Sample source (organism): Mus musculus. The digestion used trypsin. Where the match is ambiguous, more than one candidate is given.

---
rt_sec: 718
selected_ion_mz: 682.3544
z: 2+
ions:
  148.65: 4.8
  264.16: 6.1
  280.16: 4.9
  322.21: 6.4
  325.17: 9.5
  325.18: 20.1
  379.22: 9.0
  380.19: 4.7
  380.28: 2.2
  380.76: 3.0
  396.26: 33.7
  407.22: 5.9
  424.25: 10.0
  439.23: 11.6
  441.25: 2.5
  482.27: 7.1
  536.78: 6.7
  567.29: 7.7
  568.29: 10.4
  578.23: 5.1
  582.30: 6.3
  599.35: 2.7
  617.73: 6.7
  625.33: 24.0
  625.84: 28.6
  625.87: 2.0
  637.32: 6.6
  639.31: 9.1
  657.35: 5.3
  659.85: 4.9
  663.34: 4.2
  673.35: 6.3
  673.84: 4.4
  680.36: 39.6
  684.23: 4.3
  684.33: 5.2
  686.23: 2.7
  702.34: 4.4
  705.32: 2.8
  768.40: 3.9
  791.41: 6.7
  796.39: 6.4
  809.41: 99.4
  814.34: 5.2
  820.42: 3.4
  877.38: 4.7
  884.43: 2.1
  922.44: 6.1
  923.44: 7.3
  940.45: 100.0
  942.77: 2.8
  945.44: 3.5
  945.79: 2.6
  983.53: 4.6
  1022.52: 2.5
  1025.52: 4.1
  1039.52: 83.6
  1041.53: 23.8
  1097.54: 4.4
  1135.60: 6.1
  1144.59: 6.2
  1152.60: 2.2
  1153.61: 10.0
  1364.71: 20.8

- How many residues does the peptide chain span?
  It contains 11 residues.

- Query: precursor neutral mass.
  (m/z − 1.00728) × 2 = 1362.694 Da.

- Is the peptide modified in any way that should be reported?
  Yes. What should be reported: carbamidomethylation on the N-terminus.

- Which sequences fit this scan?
  [+57.0215]-GPIVMELQTYR (90%)

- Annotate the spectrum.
  439.23 is y3, 567.29 is y4, 680.36 is y5, 809.41 is y6, 940.45 is y7, 1039.52 is y8, 1152.60 is y9, 625.33 is y10++, 325.18 is b3, 424.25 is b4, 684.33 is b6, 663.34 is y5-NH3, 791.41 is y6-H2O, 922.44 is y7-H2O, 568.29 is y9-NH3++, 396.26 is a4, 673.35 is p-H2O++, 673.84 is p-NH3++, 625.84 is y10++ isotope

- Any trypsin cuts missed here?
  The peptide contains none.

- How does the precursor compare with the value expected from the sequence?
  Error -1.7 ppm vs. calculated m/z 682.3556.

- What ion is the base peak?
  The signal at m/z 940.45 corresponds to y7, namely the last 7 residues (MELQTYR), charge 1+.